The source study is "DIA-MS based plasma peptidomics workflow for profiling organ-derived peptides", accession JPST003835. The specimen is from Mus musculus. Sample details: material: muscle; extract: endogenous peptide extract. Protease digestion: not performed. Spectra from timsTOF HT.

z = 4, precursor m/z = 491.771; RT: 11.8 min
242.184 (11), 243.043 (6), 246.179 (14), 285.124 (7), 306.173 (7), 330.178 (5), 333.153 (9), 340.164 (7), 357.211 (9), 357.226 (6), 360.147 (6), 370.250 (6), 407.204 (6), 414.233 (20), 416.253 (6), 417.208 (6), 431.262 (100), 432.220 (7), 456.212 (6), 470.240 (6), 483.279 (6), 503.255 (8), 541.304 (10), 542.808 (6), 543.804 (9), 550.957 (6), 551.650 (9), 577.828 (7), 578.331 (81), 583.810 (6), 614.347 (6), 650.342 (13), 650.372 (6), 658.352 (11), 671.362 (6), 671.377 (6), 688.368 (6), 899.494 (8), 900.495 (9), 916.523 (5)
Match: GQLKSSGQLKSGGSAFGQVK, 90%
Molecular formula: C84H142N26O28
Matched intensity: 59%
Bond coverage: 5 of 19
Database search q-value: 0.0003
Neutral mass: 1963.055 Da
Stretches of unproven order: G1-G7, Q8-L9, K10-A15, G17-Q18, V19-K20
What each peak is: [(246.179, "y2+"), (330.178, "internal KSGG"), (333.153, "internal FGQ"), (357.211, "y3-NH3+"), (414.233, "y4-NH3+"), (416.253, "internal LKSS"), (417.208, "y9-NH3++"), (431.262, "y4+"), (578.331, "y5+"), (658.352, "b7+"), (899.494, "b9+"), (900.495, "b9+ isotope")]